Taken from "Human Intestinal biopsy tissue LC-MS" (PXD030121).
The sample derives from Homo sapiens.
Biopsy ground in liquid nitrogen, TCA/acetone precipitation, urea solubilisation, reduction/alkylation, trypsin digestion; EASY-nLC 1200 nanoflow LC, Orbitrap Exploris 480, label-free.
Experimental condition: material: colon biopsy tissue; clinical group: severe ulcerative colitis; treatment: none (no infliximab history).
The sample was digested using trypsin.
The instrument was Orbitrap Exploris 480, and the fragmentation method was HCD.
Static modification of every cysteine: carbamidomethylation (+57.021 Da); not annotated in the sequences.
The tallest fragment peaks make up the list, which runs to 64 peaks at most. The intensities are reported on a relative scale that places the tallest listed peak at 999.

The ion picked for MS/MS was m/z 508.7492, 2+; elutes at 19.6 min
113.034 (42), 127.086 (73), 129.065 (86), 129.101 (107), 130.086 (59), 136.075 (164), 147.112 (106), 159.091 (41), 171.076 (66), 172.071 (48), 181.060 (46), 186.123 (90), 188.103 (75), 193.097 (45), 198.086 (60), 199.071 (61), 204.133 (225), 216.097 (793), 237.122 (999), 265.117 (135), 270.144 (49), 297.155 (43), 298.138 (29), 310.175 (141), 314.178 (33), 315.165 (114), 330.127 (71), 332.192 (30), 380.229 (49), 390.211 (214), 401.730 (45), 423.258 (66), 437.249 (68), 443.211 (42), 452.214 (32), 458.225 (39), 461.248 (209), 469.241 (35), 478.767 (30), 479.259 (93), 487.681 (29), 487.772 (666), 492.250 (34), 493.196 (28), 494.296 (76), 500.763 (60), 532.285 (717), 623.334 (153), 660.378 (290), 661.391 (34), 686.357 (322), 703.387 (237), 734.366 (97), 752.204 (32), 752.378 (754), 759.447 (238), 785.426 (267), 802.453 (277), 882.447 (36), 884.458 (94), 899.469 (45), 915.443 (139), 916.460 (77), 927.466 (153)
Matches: {"TYEEALYK": "confident, 99%"}
Mods: none
Molecular formula: C47H69N9O16
Calculated mass: 1015.4862 Da
Matched intensity: 33%
Bonds covered: 7 of 7
Precursor neutral mass: 1015.484 Da
Peptide ends: one end was not made by the enzyme
Fragment annotation: 129.101 [y1-H2O] | 130.086 [y1-NH3] | 136.075 [imm Y] | 147.112 [y1] | 237.122 [a2] | 265.117 [b2] | 310.175 [y2] | 330.127 [internal-EEA] | 423.258 [y3] | 443.211 [internal-EEAL] | 458.225 [y7++] | 494.296 [y4] | 623.334 [y5] | 734.366 [y6-H2O] | 752.378 [y6] | 915.443 [y7]